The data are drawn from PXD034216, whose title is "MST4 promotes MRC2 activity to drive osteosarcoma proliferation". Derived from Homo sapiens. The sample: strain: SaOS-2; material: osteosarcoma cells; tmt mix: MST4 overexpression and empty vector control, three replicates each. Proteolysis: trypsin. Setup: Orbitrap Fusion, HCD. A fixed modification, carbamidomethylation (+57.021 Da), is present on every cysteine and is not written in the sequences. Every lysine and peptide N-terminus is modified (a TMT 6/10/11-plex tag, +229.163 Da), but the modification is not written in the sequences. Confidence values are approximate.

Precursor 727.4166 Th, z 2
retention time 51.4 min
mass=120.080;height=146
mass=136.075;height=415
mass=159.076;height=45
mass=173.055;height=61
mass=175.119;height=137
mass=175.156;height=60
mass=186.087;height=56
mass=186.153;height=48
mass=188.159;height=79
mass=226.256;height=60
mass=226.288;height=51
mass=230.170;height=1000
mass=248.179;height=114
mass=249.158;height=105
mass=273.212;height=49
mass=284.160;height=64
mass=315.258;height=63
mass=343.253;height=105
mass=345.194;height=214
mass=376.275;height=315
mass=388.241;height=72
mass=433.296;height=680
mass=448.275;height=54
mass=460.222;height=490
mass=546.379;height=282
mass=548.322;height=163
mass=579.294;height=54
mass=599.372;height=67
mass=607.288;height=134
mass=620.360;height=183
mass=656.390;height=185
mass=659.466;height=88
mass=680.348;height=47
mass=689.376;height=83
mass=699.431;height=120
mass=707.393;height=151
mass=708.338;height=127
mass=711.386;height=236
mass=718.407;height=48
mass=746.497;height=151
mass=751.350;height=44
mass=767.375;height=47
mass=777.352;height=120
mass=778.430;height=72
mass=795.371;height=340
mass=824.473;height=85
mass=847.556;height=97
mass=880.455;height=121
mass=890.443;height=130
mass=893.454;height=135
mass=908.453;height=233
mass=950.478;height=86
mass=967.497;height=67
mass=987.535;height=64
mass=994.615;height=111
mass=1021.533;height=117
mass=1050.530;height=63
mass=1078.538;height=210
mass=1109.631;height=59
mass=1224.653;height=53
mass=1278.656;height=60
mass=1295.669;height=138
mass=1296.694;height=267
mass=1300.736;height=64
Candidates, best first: {"DDFTSIIGK": 0.99}
PTMs: only the fixed ones
Formula: C60[13C]8H110N12[15N]2O20
Monoisotopic mass: 1452.8230 Da
Precursor error: -3.0 ppm
Share of listed intensity explained: 55%
Bond coverage: 8 of 8
Protein: NBAS subunit of NRZ tethering complex (NBAS, A2RRP1)
Protein positions: 116-124
Neutral mass: 1452.819 Da
Ions assigned: whole tag = 230.170 | y2 = 433.296 | b2 = 460.222 | b5 = 795.371 | y1 = 376.275 | y3 = 546.379 | b6 = 908.453 | b1 = 345.194 | y5 = 746.497 | imm F = 120.080 | b3 = 607.288 | b6-18 = 890.443 | b4 = 708.338 | a6 = 880.455 | b5-18 = 777.352 | b7 = 1021.533 | y7 = 994.615 | y6 = 847.556 | y4 = 659.466 | y8 = 1109.631 | a3 = 579.294 | parent-18^2+ = 718.407 | a4 = 680.348 | a5 = 767.375